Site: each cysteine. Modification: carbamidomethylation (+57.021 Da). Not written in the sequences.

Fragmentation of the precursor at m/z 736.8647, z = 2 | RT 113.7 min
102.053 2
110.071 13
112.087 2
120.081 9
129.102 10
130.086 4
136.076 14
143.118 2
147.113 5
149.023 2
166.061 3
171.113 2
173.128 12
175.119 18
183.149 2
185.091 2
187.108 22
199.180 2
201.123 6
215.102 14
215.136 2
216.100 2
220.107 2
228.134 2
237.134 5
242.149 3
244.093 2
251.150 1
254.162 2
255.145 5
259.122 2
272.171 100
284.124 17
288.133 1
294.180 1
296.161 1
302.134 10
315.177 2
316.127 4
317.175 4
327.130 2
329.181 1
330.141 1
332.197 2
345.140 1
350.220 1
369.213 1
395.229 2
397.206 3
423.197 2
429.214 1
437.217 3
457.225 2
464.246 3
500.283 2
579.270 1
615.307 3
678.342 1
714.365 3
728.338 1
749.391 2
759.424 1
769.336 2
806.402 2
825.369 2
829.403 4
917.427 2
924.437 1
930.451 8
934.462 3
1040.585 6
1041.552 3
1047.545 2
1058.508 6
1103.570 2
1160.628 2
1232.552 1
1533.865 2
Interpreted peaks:
- 175.119: y1 +R
- 272.171: y2 +P
- 500.283: y4 +LD
- 615.307: y5 +D
- 829.403: y7 +DV
- 930.451: y8 +T
- 1058.508: y9 +Q
- 215.102: b2 +DV
- 302.134: b3 +S
- 254.162: y2-H2O
- 255.145: y2-NH3
- 284.124: b3-H2O
- 397.206: b4-H2O
- 187.108: a2
- 173.128: SI-CO internal
- 201.123: SI internal
- 242.149: IQ internal
- 327.130: QTD-H2O internal
- 329.181: SIQ internal
- 345.140: QTD internal
- 112.087: imm(R-NH3)
Proposed peptide: DVSIQTDVDLDPR (secure)
Modifications: none
Calculated monoisotopic mass: 1471.7155 Da
Error: -0.4 ppm
Cleavages seen: 9 of 12
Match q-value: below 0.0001

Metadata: Derived from Schistosoma mansoni. Sample details: material: male posterior third (back end); time: adult, 45 days after mouse infection; sex: male. The digestion used trypsin.